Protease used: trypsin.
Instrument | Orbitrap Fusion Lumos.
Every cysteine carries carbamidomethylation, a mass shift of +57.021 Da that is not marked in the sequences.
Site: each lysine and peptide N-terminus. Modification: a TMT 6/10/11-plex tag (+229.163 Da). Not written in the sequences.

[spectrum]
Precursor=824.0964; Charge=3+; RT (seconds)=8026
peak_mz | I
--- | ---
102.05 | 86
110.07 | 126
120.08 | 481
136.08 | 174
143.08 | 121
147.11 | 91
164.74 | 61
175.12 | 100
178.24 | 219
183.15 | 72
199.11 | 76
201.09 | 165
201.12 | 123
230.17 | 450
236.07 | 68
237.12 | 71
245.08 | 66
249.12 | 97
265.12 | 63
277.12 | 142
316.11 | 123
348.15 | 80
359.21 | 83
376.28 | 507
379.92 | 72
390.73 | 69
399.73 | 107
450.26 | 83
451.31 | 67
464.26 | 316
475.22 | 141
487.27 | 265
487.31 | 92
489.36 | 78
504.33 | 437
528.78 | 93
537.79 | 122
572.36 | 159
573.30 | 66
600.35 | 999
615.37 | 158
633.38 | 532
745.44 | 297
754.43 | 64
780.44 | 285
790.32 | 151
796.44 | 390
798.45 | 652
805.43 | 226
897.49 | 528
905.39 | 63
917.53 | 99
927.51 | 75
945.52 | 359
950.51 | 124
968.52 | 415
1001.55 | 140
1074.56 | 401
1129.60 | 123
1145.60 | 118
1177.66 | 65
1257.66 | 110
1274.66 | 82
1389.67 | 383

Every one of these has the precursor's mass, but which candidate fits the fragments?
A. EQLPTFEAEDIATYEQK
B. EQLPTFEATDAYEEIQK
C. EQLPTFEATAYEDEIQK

A fits best. Matching b and y ions: 14 for A, 9 for B and 9 for C.

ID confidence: 99%
Peak assignments:
376.28  y1
504.33  y2
633.38  y3
796.44  y4
897.49  y5
968.52  y6
359.21  b1
487.27  b2
600.35  b3
798.45  b5
945.52  b6
1074.56  b7
1145.60  b8
1389.67  b10
487.31  y2-NH3
615.37  y3-H2O
950.51  y6-H2O
780.44  b5-H2O
927.51  b6-H2O
572.36  a3
917.53  a6
199.11  internal PT
201.09  internal EA
237.12  internal TY-CO
245.08  internal ED
249.12  internal TF
265.12  internal TY
277.12  internal FE
316.11  internal AED
348.15  internal FEA
475.22  internal PTFE
102.05  immonium E
120.08  immonium F
136.08  immonium Y
230.17  whole tag